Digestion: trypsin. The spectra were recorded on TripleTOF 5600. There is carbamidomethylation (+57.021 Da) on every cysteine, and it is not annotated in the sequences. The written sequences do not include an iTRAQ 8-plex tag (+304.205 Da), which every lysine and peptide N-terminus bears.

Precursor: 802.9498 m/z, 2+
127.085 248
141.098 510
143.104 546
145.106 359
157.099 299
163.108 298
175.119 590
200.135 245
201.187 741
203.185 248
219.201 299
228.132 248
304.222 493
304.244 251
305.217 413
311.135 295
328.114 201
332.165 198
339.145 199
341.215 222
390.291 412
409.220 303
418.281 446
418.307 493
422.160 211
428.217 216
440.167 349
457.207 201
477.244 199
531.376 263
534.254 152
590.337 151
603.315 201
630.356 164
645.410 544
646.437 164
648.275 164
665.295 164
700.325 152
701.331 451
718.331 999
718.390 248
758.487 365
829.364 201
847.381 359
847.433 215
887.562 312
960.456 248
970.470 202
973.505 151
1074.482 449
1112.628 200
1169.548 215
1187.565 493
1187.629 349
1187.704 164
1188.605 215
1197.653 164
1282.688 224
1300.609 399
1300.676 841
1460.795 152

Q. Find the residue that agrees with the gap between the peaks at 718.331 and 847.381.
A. The distance between the peaks is 129.050, which fits the residue mass of glutamate (E), 129.043.

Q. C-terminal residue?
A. Arginine, symbol R.

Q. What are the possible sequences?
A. LLNLEPSGSQSR
Confidence in the match: very strong

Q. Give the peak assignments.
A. y_1 = 175.119 | a_1 = 390.291 | y_4 = 477.244 | b_2 = 531.376 | y_5 = 534.254 | b_3 = 645.410 | y_7-H2O = 700.325 | y_7-NH3 = 701.331 | y_7 = 718.331 | b_4 = 758.487 | y_8-H2O = 829.364 | y_8 = 847.381 | b_5 = 887.562 | y_9 = 960.456 | b_9-H2O = 1197.653

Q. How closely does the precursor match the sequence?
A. Compared with the calculated m/z (802.9491), the error amounts to +0.9 ppm.

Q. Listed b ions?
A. b2, b3, b4 and b5.

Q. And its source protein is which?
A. ATP-dependent RNA helicase SUPV3L1, mitochondrial (Supv3l1, Q5EBA1), residues 685 to 696.